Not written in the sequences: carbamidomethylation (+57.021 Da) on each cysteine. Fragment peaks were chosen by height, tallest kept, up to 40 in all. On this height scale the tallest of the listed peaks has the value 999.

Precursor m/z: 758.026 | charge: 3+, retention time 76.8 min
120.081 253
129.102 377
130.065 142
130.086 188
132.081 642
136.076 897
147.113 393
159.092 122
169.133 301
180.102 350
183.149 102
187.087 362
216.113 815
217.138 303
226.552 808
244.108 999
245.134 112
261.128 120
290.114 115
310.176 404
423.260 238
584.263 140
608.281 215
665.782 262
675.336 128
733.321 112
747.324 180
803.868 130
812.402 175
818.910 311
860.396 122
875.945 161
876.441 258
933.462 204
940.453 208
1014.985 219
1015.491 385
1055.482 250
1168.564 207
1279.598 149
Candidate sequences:
* GWYDNPMRPGHDFYILYK: 0.90
Modifications: none; Theoretical neutral mass: 2271.0571 Da; Intensity explained: 50%; Bond coverage: 6 of 17; Observed mass: 2271.056 Da; Stretches of unproven order: G1-W2, N5-I15
Explained peaks:
120.081 253 F immonium
129.102 377 y1-H2O+
130.065 142 none
130.086 188 y1-NH3+
132.081 642 none
136.076 897 Y immonium
147.113 393 y1+
159.092 122 W immonium
169.133 301 none
180.102 350 none
183.149 102 none
187.087 362 none
216.113 815 a2+
217.138 303 none
226.552 808 none
244.108 999 b2+
245.134 112 none
261.128 120 none
290.114 115 none
310.176 404 y2+
423.260 238 y3+
584.263 140 none
608.281 215 none
665.782 262 none
675.336 128 none
733.321 112 none
747.324 180 none
803.868 130 none
812.402 175 none
818.910 311 none
860.396 122 none
875.945 161 y14++
876.441 258 y14++ 13C
933.462 204 y15++
940.453 208 none
1014.985 219 y16++
1015.491 385 y16++ 13C
1055.482 250 none
1168.564 207 none
1279.598 149 none

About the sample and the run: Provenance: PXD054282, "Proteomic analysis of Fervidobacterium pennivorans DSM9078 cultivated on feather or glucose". In terms of species, the sample is from Fervidobacterium pennivorans DSM 9078. Sample conditions: strain: DSM 9078; genome: CP003260. Enzymatic digestion was performed using trypsin. Tandem mass spectra were obtained on Orbitrap Exploris 480.